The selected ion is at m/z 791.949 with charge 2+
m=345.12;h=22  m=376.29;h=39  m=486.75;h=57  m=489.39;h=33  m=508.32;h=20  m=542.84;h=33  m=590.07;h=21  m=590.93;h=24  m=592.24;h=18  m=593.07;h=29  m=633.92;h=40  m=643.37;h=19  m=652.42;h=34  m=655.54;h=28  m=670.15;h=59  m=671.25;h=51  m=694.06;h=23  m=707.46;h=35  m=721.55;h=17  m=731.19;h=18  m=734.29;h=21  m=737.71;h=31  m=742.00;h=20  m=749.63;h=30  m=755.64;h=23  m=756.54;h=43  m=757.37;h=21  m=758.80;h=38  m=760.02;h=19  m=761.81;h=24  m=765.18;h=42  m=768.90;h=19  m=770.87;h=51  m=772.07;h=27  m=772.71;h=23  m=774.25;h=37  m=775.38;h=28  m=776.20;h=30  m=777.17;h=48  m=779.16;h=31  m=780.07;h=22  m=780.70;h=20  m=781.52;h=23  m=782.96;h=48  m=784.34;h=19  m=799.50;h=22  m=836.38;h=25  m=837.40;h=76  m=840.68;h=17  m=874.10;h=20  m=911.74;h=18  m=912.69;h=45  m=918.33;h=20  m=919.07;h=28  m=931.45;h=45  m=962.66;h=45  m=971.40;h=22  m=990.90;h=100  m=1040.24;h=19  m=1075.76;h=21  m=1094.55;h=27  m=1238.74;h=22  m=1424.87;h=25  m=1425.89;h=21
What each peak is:
376.29 y1 +K(+229.16)
489.39 y2 +L
652.42 y3 +Y
799.50 y4 +F
912.69 y5 +L
1075.76 y6 +Y
1238.74 y7 +Y
345.12 b1 +(+229.16)-D
508.32 b2 +Y
784.34 b4 +YL
931.45 b5 +F
1094.55 b6 +Y
781.52 y4-H2O
643.37 a3
782.96 precursor-H2O++
Assignment: (+229.16)-DYYLFYLK(+229.16)
Probability correct: 99%
Alternatives: -
Modifications: a TMT 6/10/11-plex tag on the N-terminus and a TMT 6/10/11-plex tag on K8; Bond coverage: 7 of 7; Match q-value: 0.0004; Source protein: Methylenetetrahydrofolate reductase (NADPH) (MTHFR, P42898); Position in protein: 402-409; Protein's organism: Homo sapiens; Precursor neutral mass: 1581.883 Da

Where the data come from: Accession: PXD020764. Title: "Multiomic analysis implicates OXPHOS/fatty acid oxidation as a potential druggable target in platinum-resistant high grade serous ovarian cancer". Sample organism: Homo sapiens. Recorded for this sample: material: cells; health: high grade serous ovarian cancer; extract: acetyl-lysine peptide enrichment (acetylome); multiplexed conditions: cell line pairs (platinum-sensitive and resistant), carboplatin 8 h, 24 h or vehicle, plus bridge channel. Digestion of the proteins employed trypsin. The measurements used Orbitrap Fusion as the mass spectrometer and CID for fragmentation. Fragment tolerance: 0.5 m/z.